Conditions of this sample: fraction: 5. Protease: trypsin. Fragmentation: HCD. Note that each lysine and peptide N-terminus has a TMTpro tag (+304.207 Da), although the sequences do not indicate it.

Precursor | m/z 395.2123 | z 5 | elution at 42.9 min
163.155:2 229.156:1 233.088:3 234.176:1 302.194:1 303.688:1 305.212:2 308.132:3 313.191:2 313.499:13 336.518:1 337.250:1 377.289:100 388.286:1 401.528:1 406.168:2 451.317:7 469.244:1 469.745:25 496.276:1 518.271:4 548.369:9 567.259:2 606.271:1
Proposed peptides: {"RRT[+79.9663]AS[+79.9663]PPPPPK": 0.65, "anything else": 0.35}
Observed mass: 1971.025 Da
Peak identities: 469.745 (b5-H3PO4++), 548.369 (y2), 451.317 (y1), 518.271 (b6-H3PO4++), 567.259 (b6++), 305.212 (cleaved tag)